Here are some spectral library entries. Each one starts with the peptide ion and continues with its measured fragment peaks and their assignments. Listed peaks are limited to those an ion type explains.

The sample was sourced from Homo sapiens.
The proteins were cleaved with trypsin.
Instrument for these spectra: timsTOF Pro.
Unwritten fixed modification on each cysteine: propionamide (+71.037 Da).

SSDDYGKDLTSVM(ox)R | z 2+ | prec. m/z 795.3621
• 290.098:52 "b3"
• 322.159:77 "y2"
• 404.189:103 "y3-17"
• 405.126:60 "b4"
• 540.196:153 "a5"
• 568.191:48 "b5"
• 593.302:227 "y10^2+"
• 609.302:232 "y5"
• 618.813:87 "y11-64^2+"
• 650.821:155 "y11^2+"
• 708.331:72 "y12^2+"
• 708.828:105 "y12^2+ M+1"
• 753.309:61 "b7"
• 763.363:999 "prec-64^2+"
• 773.418:63 "y7-64"
• 786.346:99 "prec-18^2+"
• 786.861:154 "prec-17^2+"
• 837.415:113 "y7"
• 868.331:207 "b8"
• 958.532:157 "y9-64"
• 1022.529:240 "y9"
Certainty: confident, 99%

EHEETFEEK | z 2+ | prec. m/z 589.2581
• 249.102:382 "b2-18"
• 258.147:218 "y2-18"
• 267.110:250 "b2"
• 342.128:171 "internal EET-18"
• 360.142:79 "internal EET"
• 378.140:256 "b3-18"
• 378.168:94 "internal ETF"
• 387.192:166 "y3-18"
• 396.154:396 "b3"
• 405.199:310 "y3"
• 497.197:132 "a4"
• 507.185:349 "b4-18"
• 507.212:81 "internal EETF"
• 515.730:128 "y8-18^2+"
• 524.733:571 "y8^2+"
• 525.199:317 "b4"
• 552.270:347 "y4"
• 580.253:576 "prec-18^2+"
• 580.752:708 "prec-17^2+"
• 608.235:421 "b5-18"
• 626.247:183 "b5"
• 653.312:659 "y5"
• 755.304:221 "b6-18"
• 773.304:95 "b6"
• 782.357:562 "y6"
• 884.345:148 "b7-18"
• 893.388:366 "y7-18"
• 902.362:162 "b7"
• 911.400:999 "y7"
Certainty: confident, 99%